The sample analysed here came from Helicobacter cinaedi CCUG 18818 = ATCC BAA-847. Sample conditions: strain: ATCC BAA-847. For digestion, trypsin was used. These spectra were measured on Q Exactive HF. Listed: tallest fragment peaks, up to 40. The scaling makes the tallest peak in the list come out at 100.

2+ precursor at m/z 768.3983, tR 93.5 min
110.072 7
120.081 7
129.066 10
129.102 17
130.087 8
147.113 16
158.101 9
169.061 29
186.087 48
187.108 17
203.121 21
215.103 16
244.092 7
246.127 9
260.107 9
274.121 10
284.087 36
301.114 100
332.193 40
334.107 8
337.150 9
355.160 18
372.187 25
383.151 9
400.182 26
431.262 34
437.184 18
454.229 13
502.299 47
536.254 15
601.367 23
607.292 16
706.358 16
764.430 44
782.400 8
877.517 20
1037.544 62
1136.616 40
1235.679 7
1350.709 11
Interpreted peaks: 147.11 is y1 +K | 332.19 is y3 +GQ | 431.26 is y4 +V | 502.30 is y5 +A | 601.37 is y6 +V | 764.43 is y7 +Y | 877.52 is y8 +I | 1037.54 is y9 +C(+57.02) | 1136.62 is y10 +V | 1235.68 is y11 +V | 1350.71 is y12 +D | 186.09 is b2 +GQ | 301.11 is b3 +D | 400.18 is b4 +V | 129.10 is y1-H2O | 130.09 is y1-NH3 | 169.06 is b2-NH3 | 284.09 is b3-NH3 | 372.19 is a4 | 187.11 is DV-CO internal | 215.10 is DV internal | 244.09 is QD internal | 246.13 is C(+57.02)I-CO internal | 260.11 is VC(+57.02) internal | 274.12 is C(+57.02)I internal | 437.18 is C(+57.02)IY internal | 536.25 is VC(+57.02)IY internal
Peptide matches: {"GQDVVC(+57.02)IYVAVGQK": 0.99}
Species: Helicobacter cinaedi
Observed mass: 1534.782 Da